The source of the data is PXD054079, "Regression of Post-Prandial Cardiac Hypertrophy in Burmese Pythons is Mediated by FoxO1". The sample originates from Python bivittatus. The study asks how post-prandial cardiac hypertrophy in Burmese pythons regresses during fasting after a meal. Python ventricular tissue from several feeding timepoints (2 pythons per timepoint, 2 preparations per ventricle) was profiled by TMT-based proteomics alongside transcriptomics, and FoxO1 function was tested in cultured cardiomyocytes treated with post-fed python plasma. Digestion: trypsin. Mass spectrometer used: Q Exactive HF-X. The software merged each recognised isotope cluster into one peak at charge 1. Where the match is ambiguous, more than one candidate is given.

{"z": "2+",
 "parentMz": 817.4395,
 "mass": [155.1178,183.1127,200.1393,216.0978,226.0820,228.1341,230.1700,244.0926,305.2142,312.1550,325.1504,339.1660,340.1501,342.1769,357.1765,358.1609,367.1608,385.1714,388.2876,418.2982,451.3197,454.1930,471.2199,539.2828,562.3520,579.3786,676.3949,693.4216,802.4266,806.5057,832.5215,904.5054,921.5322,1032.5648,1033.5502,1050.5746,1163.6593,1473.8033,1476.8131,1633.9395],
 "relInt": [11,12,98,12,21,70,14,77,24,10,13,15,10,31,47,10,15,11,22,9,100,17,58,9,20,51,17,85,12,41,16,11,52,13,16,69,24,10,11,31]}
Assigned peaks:
- 200.1393: a2
- 216.0978: internal NE-CO
- 226.0820: internal NE-H2O
- 228.1341: b2
- 244.0926: internal NE
- 305.2142: intact tag
- 325.1504: b3-NH3
- 339.1660: internal INE-H2O
- 340.1501: internal IED-H2O
- 342.1769: b3
- 357.1765: internal INE
- 358.1609: internal IED
- 451.3197: y1
- 454.1930: b4-NH3
- 471.2199: b4
- 562.3520: y2-NH3
- 579.3786: y2
- 676.3949: y3-NH3
- 693.4216: y3
- 806.5057: y4
- 904.5054: y5-NH3
- 921.5322: y5
- 1032.5648: y6-H2O
- 1033.5502: y6-NH3
- 1050.5746: y6
- 1163.6593: y7
Proposed sequence: NINEIEDLNQK(tmtpro) (confidence 0.99)
Modifications: a TMTpro tag on K11; Molecular formula: C63[13C]7H117N17[15N]2O25; Error: +0.1 ppm; Share of listed intensity explained: 84%; Bond coverage: 9 of 10; From protein: Troponin I, cardiac muscle (TNNI3, A0A9F2WJI2); Protein positions: 154-164; Residues the ladder does not order: N1-I2